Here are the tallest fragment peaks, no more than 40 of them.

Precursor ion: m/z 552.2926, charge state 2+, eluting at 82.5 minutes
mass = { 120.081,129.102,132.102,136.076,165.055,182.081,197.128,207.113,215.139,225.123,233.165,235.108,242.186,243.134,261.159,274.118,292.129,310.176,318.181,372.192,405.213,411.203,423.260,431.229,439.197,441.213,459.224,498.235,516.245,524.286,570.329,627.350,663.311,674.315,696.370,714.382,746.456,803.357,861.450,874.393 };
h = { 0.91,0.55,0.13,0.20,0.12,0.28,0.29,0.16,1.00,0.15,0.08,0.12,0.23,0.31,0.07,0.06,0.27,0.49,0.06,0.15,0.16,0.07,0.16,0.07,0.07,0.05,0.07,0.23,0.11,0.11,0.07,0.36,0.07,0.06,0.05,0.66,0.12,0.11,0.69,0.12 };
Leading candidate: ELFSGFLKY (confidence 99%)
Modified residues: none
Chemical formula: C55H78N10O14
Theoretical neutral mass: 1102.5699 Da
Precursor error: +0.7 ppm
Share of listed intensity explained: 78%
Bond coverage: 7 of 8
Protein's organism: Homo sapiens
Precursor neutral mass: 1102.571 Da
Peak assignments: 182.081 (y1); 310.176 (y2); 423.260 (y3); 570.329 (y4); 627.350 (y5); 714.382 (y6); 861.450 (y7); 431.229 (y7 2+); 243.134 (b2); 696.370 (y6-H2O); 225.123 (b2-H2O); 372.192 (b3-H2O); 459.224 (b4-H2O); 516.245 (b5-H2O); 663.311 (b6-H2O); 215.139 (a2); 207.113 (internal FS-CO); 233.165 (internal LF-CO); 235.108 (internal FS); 242.186 (internal LK); 261.159 (internal LF); 274.118 (internal FSG-H2O); 292.129 (internal FSG); 318.181 (internal GFL); 405.213 (internal LFSG); 439.197 (internal FSGF); 120.081 (Imm-F); 136.076 (Imm-Y)

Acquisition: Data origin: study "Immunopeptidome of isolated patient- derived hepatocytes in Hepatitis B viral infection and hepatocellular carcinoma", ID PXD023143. The material is from Homo sapiens. Experimental condition: extract: HLA-I bound peptides (immunoprecipitation). There was no protease digestion in this experiment. Spectra from Orbitrap Fusion Lumos, fragmentation method HCD.